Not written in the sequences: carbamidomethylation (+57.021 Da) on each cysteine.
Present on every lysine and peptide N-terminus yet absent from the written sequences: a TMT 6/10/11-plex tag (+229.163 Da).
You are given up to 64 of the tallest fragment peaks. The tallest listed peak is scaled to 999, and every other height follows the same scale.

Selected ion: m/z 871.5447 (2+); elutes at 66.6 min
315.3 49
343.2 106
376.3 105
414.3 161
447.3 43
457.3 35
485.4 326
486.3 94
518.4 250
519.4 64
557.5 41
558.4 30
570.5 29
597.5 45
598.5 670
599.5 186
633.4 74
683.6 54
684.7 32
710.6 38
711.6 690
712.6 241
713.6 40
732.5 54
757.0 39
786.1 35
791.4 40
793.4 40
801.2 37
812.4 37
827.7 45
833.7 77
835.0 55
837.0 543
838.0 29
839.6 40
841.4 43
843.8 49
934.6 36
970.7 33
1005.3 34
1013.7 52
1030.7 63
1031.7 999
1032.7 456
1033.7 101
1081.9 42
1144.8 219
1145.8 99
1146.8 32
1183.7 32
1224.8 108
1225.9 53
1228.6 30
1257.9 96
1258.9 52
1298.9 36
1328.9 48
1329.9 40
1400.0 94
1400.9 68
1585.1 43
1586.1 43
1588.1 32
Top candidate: IAALLPTTVDAAK (very high, 99%)
Elemental formula: C74[13C]8H142N16[15N]2O22; Calculated monoisotopic mass: 1741.0755 Da; Error: -0.4 ppm; Matched intensity: 77%; Backbone bonds with an ion: 12 of 12; Residues whose order the peaks leave open: none
Peaks accounted for: 376.3 -> y_1, 447.3 -> y_2, 518.4 -> y_3, 633.4 -> y_4, 732.5 -> y_5, 833.7 -> y_6, 934.6 -> y_7, 1031.7 -> y_8, 1144.8 -> y_9, 1257.9 -> y_10, 1328.9 -> y_11, 1400.0 -> y_12, 343.2 -> b_1, 414.3 -> b_2, 485.4 -> b_3, 598.5 -> b_4, 711.6 -> b_5, 1224.8 -> b_10, 1013.7 -> y_8-H2O, 315.3 -> a_1, 457.3 -> a_3, 570.5 -> a_4, 683.6 -> a_5, 1081.9 -> a_9, 486.3 -> b_3 iso1, 519.4 -> y_3 iso1, 599.5 -> b_4 iso1, 712.6 -> b_5 iso1, 1032.7 -> y_8 iso1, 1145.8 -> y_9 iso1, 1225.9 -> b_10 iso1, 1258.9 -> y_10 iso1, 1329.9 -> y_11 iso1, 1400.9 -> y_12 iso1

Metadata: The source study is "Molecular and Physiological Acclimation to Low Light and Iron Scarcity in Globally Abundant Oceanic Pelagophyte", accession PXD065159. The biological material was derived from Pelagomonas calceolata. The study examines how the marine pelagophyte Pelagomonas calceolata acclimates to combined iron and light limitation. Cultures grown at high or low light and iron replete, deplete, or iron-resupplied were sampled at day and night for TMT-labelled proteomics, pooled into five TMT 10-plex sets with internal reference channels and fractionated by high-pH chromatography. Sample conditions: strain: CCMP1756; material: cells; medium: Aquil synthetic seawater; mixed conditions: iron replete, deplete and resupply at high and low light, day and night, plus pooled reference; fraction: 10. Proteolysis: trypsin. Peptides were fragmented with CID and the spectra were recorded on LTQ Orbitrap Velos. Fragments were measured at unit resolution, so match them within 0.5 m/z.